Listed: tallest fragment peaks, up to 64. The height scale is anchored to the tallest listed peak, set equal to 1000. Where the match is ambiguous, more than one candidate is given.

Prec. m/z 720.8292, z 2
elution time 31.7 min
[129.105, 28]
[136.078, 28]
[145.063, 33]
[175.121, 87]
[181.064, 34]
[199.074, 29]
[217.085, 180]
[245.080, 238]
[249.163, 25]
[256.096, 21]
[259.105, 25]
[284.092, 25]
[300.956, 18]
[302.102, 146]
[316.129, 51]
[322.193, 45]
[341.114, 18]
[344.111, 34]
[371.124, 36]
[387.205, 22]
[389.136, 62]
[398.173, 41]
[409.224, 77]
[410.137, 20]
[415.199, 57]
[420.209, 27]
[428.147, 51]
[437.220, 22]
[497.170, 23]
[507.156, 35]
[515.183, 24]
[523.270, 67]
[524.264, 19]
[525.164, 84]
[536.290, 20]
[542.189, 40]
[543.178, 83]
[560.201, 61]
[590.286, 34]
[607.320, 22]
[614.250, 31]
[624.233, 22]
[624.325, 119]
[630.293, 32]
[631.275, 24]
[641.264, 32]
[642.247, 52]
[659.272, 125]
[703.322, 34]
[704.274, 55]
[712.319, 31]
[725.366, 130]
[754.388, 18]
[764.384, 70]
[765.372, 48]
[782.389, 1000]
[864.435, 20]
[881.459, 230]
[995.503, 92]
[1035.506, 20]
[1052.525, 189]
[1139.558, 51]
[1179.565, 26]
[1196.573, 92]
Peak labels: {"y7": 782.389, "b2": 245.080, "y8": 881.459, "y10": 1052.525, "a2": 217.085, "b3": 302.102, "y6": 725.366, "b7": 659.272, "y9": 995.503, "y12": 1196.573, "y1": 175.121, "b6-NH3": 543.178, "y3": 409.224, "y7-H2O": 764.384, "y4": 523.270, "b4": 389.136, "b6": 560.201, "b7-NH3": 642.247, "y11": 1139.558, "internal-GSGN": 316.129, "b5-H2O": 428.147, "y2": 322.193, "b6-H2O": 542.189, "b4-H2O": 371.124, "y12-NH3++": 590.286, "internal-GS": 145.063, "b7-H2O": 641.264, "p-NH3++": 712.319, "b3-H2O": 284.092, "internal-SGN": 259.105, "a7": 631.275, "y10-NH3": 1035.506, "y8-NH3": 864.435}
Top hit: DEGSGNVGTTNSFR
Certainty: almost certain
Mass error: +11.2 ppm
Bond coverage: 11 of 13
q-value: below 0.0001
Observed mass: 1439.644 Da

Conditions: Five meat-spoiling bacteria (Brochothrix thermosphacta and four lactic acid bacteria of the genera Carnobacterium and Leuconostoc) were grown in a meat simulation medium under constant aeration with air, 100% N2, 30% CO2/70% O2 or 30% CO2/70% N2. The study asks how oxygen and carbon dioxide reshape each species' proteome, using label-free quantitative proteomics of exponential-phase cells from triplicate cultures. Digestion protease: trypsin. Measured on Q Exactive HF-X (HCD).